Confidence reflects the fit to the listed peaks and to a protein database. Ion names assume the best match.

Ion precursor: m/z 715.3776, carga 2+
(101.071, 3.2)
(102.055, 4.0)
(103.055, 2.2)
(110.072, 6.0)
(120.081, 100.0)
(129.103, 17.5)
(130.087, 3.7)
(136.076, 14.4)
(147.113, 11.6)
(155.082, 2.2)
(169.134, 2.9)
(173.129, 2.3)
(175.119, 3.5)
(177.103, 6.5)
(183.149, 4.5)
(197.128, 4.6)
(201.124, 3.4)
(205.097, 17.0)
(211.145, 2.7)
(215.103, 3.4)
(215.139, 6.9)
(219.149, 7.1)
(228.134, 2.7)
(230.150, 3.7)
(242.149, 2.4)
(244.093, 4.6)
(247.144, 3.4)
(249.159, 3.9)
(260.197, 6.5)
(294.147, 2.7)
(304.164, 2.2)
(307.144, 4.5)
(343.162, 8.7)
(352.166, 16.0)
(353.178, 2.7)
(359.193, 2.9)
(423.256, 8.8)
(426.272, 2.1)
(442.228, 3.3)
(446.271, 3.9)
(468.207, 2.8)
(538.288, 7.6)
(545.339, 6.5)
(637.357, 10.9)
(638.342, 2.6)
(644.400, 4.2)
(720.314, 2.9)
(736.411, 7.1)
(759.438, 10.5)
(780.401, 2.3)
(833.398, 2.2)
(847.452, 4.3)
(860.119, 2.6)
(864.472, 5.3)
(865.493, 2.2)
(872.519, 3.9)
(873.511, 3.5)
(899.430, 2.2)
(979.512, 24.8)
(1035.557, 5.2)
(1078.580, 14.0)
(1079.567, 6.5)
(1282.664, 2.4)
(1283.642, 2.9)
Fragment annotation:
y1 +K 147.113
y2 +L 260.197
y4 +DY 538.288
y5 +V 637.357
y8 +DQV 979.512
y9 +V 1078.580
y11 +GF 1282.664
b2 +FG 205.097
b3 +F 352.166
b11 1283.642
y1-H2O 129.103
y1-NH3 130.087
y7-NH3 847.452
a2 177.103
internal-VD 215.103
internal-FV-CO 219.149
internal-QV 228.134
internal-DQ 244.093
internal-FV 247.144
internal-GFV 304.164
internal-VDQ 343.162
internal-VDQV 442.228
immonium Q 101.071
immonium F 120.081
immonium Y 136.076
Best match: FGFVDQVVDYLK
Assignment confidence: very likely
Lower-ranked matches: nothing close
Elemental formula: C69H100N14O19; Calculated mass: 1428.7289 Da; Cleavages seen: 8 of 11; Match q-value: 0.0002; Protein match: NADPH-dependent butanol dehydrogenase (adh, B0ME48); Residues: 40-51; Species: Anaerostipes caccae; Precursor neutral mass: 1428.741 Da

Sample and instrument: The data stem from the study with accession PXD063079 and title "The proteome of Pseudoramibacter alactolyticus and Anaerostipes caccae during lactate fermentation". Species listed for the study: Anaerostipes caccae and Pseudoramibacter alactolyticus. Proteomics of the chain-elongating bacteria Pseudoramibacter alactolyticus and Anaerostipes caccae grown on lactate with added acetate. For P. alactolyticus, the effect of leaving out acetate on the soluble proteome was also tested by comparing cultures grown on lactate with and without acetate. Digestion enzyme: trypsin. Spectra were acquired by HCD fragmentation; the instrument was Q Exactive.